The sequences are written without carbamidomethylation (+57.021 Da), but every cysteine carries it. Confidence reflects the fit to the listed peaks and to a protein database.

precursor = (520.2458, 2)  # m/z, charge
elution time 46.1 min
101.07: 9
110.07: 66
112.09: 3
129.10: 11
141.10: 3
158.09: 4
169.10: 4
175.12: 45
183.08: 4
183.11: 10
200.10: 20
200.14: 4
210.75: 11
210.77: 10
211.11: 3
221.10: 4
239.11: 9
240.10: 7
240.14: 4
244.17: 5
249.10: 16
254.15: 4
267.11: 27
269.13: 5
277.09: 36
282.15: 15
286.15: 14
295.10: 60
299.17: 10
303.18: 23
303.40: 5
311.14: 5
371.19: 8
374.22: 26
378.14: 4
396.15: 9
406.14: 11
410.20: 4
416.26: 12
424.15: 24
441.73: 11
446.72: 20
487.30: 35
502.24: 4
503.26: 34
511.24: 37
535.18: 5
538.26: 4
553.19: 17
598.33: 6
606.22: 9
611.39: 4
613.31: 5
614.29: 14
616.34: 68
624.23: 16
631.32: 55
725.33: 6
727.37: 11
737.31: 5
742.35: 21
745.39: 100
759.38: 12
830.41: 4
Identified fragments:
immonium Q 101.07
immonium H 110.07
immonium R-NH3 112.09
y1-NH3 158.09
y1 175.12
a2 267.11
y2-NH3 286.15
b2 295.10
y2 303.18
a3 396.15
b3-H2O 406.14
y3 416.26
b3 424.15
y7^2 441.73
y4 487.30
prec-H2O^2 511.24
b4-H2O 535.18
b4 553.19
y5-H2O 598.33
b5-H2O 606.22
y5 616.34
b5 624.23
y6-H2O 727.37
b6 737.31
y6 745.39
Proposed peptide: [Formyl]-EHEEAIQR [highly likely]
Chemical formula: C42H66N14O17
Calculated mass: 1038.4730 Da
Precursor error: +3.9 ppm
Explained intensity: 59%

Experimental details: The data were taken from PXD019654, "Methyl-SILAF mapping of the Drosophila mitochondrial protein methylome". Organism of origin: Drosophila melanogaster. The study maps mitochondrial protein methylation in Drosophila larvae using stable isotope labelling of amino acids in flies (methyl-SILAF) on holidic food. These runs appear to test whether folate species contribute methyl groups to proteins: larvae were fed heavy-labelled serine and total lysates were compared with a background run. Enzyme: trypsin. Fragmented by HCD.